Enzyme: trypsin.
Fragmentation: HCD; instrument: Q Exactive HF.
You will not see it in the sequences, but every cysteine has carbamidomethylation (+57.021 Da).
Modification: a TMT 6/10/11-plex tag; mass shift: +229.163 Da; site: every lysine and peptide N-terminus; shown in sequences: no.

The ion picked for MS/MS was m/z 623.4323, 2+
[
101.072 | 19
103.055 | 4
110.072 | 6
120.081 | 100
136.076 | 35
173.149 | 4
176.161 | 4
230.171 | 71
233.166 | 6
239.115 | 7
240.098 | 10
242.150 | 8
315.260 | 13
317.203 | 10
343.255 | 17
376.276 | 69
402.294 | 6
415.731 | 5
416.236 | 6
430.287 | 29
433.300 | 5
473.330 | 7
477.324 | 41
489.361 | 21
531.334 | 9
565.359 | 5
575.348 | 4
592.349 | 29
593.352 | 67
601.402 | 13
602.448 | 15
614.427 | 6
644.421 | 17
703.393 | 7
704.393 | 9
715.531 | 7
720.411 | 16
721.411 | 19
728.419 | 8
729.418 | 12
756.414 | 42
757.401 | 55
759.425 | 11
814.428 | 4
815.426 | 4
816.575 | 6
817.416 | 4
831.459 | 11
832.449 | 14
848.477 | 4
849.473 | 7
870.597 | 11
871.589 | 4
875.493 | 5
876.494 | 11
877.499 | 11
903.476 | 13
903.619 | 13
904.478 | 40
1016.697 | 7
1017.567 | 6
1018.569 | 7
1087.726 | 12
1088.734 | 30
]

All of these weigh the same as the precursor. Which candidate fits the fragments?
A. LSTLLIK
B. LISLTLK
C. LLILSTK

Candidate A.

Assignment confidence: 98%
Peaks accounted for: 376.276: y1 | 489.361: y2 | 602.448: y3 | 715.531: y4 | 816.575: y5 | 903.619: y6 | 343.255: b1 | 430.287: b2 | 531.334: b3 | 644.421: b4 | 870.597: b6 | 315.260: a1 | 402.294: a2 | 614.427: precursor-H2O++ | 230.171: whole tag
Probable second peptide in the scan: SLYYFIQQDTK (3+), giving 477.324: y2 | 592.349: y3 | 593.352: b3 | 720.411: y4 | 756.414: b4 | 903.476: b5